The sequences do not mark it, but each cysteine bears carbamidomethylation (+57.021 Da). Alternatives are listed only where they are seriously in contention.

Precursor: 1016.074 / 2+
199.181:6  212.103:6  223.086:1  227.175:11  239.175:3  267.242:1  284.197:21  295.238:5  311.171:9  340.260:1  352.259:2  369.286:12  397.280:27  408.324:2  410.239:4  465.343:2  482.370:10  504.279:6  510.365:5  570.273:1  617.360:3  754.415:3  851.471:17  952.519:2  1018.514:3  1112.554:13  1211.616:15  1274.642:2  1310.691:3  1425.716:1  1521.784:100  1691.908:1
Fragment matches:
y5	504.279
y6 +I	617.360
y7 +H	754.415
y8 +P	851.471
y9 +T	952.519
y10 +C	1112.554
y11 +V	1211.616
y12 +V	1310.691
y14 +PN	1521.784
y16 +GL	1691.908
b2 +LL	227.175
b3 +L	340.260
b4 +G	397.280
b5 +L	510.365
a2	199.181
a4	369.286
a5	482.370
internal PN	212.103
internal LLG	284.197
internal PNV	311.171
internal PNVV	410.239
internal PNVVC	570.273
Peptide matches:
#1 LLLGLPNVVCTPHIGAQTK: 0.99
Mods: only the fixed ones
Matched intensity: 93%
Neutral mass: 2030.133 Da
Order taken from the database: P6-N7, G15-K19

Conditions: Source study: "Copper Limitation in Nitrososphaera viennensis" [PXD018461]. Species of origin: Nitrososphaera viennensis EN76. Sample details: strain: EN76; material: cells; treatment: copper limitation (TETA chelator); time: 13 days; extract: TRIzol protein extract. Digestion protease: trypsin. Spectra were acquired on Q Exactive Plus. Fragment m/z values are singly charged equivalents where a charge could be assigned, and as recorded otherwise.